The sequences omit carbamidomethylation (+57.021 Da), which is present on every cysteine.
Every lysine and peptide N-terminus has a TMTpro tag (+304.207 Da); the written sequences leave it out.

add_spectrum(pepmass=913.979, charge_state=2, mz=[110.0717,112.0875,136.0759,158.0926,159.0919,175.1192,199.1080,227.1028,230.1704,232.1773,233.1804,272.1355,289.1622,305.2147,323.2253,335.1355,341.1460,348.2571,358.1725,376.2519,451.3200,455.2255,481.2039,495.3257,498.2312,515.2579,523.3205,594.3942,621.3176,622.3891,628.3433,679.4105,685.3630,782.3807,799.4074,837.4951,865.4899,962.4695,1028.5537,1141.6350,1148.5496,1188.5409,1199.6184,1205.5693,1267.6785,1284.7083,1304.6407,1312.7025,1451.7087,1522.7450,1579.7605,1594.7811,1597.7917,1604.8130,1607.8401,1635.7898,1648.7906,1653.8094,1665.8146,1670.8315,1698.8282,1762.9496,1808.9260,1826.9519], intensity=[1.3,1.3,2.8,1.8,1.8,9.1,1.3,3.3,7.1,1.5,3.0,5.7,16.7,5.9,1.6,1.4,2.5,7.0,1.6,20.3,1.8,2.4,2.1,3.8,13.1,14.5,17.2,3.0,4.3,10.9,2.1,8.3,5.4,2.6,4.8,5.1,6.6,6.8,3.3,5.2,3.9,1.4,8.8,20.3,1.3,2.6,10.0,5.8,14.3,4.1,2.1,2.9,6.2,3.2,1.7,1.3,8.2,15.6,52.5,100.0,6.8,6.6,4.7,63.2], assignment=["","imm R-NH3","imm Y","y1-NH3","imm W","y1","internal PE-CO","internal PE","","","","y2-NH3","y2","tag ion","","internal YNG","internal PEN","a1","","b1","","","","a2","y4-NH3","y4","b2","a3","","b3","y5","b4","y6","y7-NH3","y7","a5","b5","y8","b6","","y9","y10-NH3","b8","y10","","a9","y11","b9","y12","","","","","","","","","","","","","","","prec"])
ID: AFVGWYNGLPENR (99%)
Modified residues: only the fixed ones; Molecular formula: C79[13C]7H124N20[15N]2O22; Monoisotopic mass: 1825.9436 Da; Backbone bonds with an ion: 11 of 12; Protein: NADPH:adrenodoxin oxidoreductase, mitochondrial (FDXR, A0A9F2R5G6); Position in protein: 157-169; Residues the ladder does not order: P10-E11

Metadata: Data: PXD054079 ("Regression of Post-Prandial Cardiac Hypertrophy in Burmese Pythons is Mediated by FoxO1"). The sample was obtained from Python bivittatus. Sample conditions: material: heart ventricle tissue; mixed: pooled feeding timepoints (TMT multiplex). Digestion of the proteins employed trypsin. Source instrument: Q Exactive HF-X. The peak lists were processed by MaxQuant, which moves fragments of known charge to their 1+ m/z.